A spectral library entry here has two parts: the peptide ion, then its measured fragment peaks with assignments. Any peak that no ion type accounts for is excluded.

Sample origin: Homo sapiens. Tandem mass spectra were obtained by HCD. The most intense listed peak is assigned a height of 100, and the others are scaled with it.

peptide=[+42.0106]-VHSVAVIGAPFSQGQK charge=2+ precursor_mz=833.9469
110.071	43	imm. H
120.081	3	imm. F
129.102	4	y_1-H2O
147.113	5	y_1
207.087	5	int. HS-H2O
217.134	3	int. PF-CO
225.098	13	int. HS
245.128	3	int. PF
258.144	3	y_2-NH3
279.145	58	b_2
306.156	5	int. HSV-H2O
324.166	3	int. HSV
332.193	14	y_3
338.181	11	a_3
348.166	48	b_3-H2O
366.177	54	b_3
395.203	8	int. HSVA
437.250	10	a_4
443.224	4	y_4-NH3
447.234	64	b_4-H2O
460.250	4	y_4
465.245	31	b_4
518.275	8	b_5-H2O
536.282	100	b_5
547.282	19	y_5
607.359	9	a_6
617.336	4	b_6-H2O
635.351	54	b_6
645.300	7	int. PFSQGQ
694.349	4	y_6
748.433	11	b_7
754.402	5	y_15-H2O 2+
754.907	6	y_15-H2O 2+ 13C
763.405	9	y_15 2+
774.375	9	y_7-NH3
791.403	76	y_7
805.455	10	b_8
824.945	8	precursor-H2O 2+
862.440	16	y_8
876.491	7	b_9
919.462	66	y_9
1032.546	53	y_10
1131.614	29	y_11
1202.652	48	y_12
1301.718	14	y_13
1388.749	17	y_14
Reliability: firm

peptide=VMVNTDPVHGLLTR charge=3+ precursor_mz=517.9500
110.072	14	imm. H
169.134	9	int. PV-CO
175.120	16	y_1
197.130	5	int. PV
198.088	5	int. NT-H2O
203.122	100	a_2
214.120	19	int. VN
216.099	13	int. NT
231.117	45	b_2
313.116	5	int. NTD-H2O
315.168	4	int. VNT
331.127	5	int. NTD
348.713	42	y_6 2+
389.251	7	y_3
398.247	5	y_7 2+
430.194	5	int. VNTD
437.769	5	y_8-H2O 2+
446.774	48	y_8 2+
502.339	5	y_4
504.289	18	y_9 2+
545.806	6	y_10-H2O 2+
554.812	13	y_10 2+
559.359	51	y_5
602.830	8	y_11-H2O 2+
603.322	16	y_11-NH3 2+
611.833	32	y_11 2+
652.364	7	y_12-H2O 2+
652.862	9	y_12-H2O 2+ 13C
661.367	25	y_12 2+
696.418	49	y_6
795.491	10	y_7
892.540	89	y_8
1007.565	15	y_9
1108.619	10	y_10
1222.660	5	y_11
Reliability: firm

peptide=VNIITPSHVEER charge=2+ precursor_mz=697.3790
110.072	6	imm. H
175.120	8	y_1
186.125	5	a_2
197.093	9	b_2-NH3
199.181	6	int. II-CO
200.140	9	int. NI-CO
214.120	100	b_2
215.140	5	int. IT
227.176	4	int. II
228.135	7	int. NI
237.136	2	int. HV
299.209	3	a_3
304.163	9	y_2
327.204	27	b_3
328.225	3	int. IIT
341.220	2	int. NII
378.687	2	y_6 2+
421.222	3	int. PSHV
427.214	13	y_7 2+
433.206	3	y_3
477.738	10	y_8 2+
532.274	4	y_4
541.339	2	b_5
550.265	2	int. PSHVE
669.335	4	y_5
679.307	2	int. PSHVEE
756.368	6	y_6
835.413	2	y_7-H2O
836.394	4	y_7-NH3
853.422	82	y_7
936.459	2	y_8-H2O
937.443	3	y_8-NH3
954.468	58	y_8
1049.544	3	y_9-H2O
1067.552	45	y_9
1180.638	10	y_10
Reliability: firm

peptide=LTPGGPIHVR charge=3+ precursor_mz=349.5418
110.071	10	imm. H
155.081	21	int. PG
175.119	26	y_1
187.144	55	a_2
206.127	11	y_3 2+
212.104	13	int. PGG
215.140	15	b_2
274.188	19	y_2
278.164	64	y_8 3+
311.196	19	y_5 2+
368.218	43	y_7 2+
411.244	82	y_3
416.743	58	y_8 2+
524.329	22	y_4
678.406	53	y_6
735.421	100	y_7
Reliability: firm